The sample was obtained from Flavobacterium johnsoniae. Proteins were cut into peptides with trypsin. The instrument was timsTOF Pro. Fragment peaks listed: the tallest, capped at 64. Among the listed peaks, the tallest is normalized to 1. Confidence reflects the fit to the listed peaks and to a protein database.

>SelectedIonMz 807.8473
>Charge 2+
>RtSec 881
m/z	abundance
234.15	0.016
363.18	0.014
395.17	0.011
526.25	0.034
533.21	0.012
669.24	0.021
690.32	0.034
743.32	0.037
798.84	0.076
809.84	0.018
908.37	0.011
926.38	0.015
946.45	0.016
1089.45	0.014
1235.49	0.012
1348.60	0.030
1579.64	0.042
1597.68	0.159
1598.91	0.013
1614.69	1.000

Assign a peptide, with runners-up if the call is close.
{"EHQNC(cam)GSIYYESK": "secure"}

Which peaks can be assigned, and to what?
| m/z | ion |
|---|---|
| 234.15 | y2 |
| 363.18 | y3 |
| 395.17 | b3 |
| 526.25 | y4 |
| 669.24 | b5 |
| 743.32 | y12²⁺ |
| 798.84 | precursor-H2O²⁺ |
| 908.37 | b8-H2O |
| 926.38 | b8 |
| 946.45 | y8 |
| 1089.45 | b9 |
| 1235.49 | b10-NH3 |
| 1348.60 | y11 |
| 1614.69 | precursor |

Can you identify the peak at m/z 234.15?
Ion y2 is the peak at m/z 234.15: the last 2 residues (SK), charge 1+.

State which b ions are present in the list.
b3, b5, b8 and b9.

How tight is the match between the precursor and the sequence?
The calculated value is m/z 807.8463, and the resulting error is +1.3 ppm.